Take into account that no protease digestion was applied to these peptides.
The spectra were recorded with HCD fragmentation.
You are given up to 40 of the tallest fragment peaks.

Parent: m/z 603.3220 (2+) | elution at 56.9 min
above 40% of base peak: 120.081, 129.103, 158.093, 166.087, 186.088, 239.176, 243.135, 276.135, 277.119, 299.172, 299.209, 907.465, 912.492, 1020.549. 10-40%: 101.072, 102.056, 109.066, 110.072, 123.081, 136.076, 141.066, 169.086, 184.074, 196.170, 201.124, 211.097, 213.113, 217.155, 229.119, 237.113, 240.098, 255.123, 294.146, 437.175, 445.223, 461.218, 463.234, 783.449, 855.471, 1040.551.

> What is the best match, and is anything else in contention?
NALSRQLEQF (confidence 99%)

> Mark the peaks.
ion	m/z
y1	166.087
y2	294.146
y7	907.465
y8	1020.549
b2	186.088
b3	299.172
b7	783.449
b8	912.492
b9	1040.551
y2-H2O	276.135
y2-NH3	277.119
a2	158.093
internal-LS	201.124
internal-LE	243.135
immonium Q	101.072
immonium E	102.056
immonium F	120.081